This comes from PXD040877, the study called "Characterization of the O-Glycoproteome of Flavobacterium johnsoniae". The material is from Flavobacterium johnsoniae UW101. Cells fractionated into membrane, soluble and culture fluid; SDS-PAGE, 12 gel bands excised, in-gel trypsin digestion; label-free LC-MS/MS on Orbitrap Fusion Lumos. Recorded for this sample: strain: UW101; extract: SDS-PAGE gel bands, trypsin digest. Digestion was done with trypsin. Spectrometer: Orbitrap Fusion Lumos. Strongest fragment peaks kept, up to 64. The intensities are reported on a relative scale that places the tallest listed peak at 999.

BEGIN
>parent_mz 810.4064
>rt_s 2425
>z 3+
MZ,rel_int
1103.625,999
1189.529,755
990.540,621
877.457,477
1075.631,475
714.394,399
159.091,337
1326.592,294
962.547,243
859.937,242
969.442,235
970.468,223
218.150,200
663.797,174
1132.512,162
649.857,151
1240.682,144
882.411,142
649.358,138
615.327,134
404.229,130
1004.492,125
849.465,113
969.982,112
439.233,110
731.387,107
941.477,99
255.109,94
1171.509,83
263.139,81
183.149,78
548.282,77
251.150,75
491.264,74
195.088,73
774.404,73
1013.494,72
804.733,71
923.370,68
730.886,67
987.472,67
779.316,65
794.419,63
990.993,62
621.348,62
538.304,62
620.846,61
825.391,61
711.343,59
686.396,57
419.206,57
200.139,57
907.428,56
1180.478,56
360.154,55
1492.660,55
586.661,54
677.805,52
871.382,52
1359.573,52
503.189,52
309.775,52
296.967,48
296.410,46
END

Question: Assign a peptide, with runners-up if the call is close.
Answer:
1. DRFPVVYLLHGYSGNYGSWAK - 99%

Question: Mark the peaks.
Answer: 1103.625 b9, 1189.529 y11, 990.540 b8, 877.457 b7, 1075.631 a9, 714.394 b6, 159.091 immonium W, 1326.592 y12, 962.547 a8, 859.937 b15 2+, 969.442 y9, 218.150 y2, 663.797 y12 2+, 1132.512 y10, 649.857 b11 2+ isotope, 1240.682 b10, 882.411 y8, 649.358 b11 2+, 615.327 b5, 404.229 y3, 1004.492 b18-H2O 2+, 849.465 a7, 969.982 b17 2+, 439.233 b7 2+, 731.387 b12 2+ isotope, 941.477 b16 2+, 255.109 b2-NH3, 1171.509 y11-H2O, 263.139 int VY, 548.282 y5, 251.150 int LH, 491.264 y4, 195.088 int HG, 774.404 b13 2+, 1013.494 b18 2+, 804.733 precursor-NH3 3+, 730.886 b12 2+, 621.348 b10 2+ isotope, 620.846 b10 2+, 825.391 y7, 711.343 y6, 686.396 a6, 419.206 b3, 200.139 y2-H2O

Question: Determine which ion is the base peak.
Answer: The peak at m/z 1103.625 comes from b9, that is, the first 9 residues (DRFPVVYLL), charge 1+.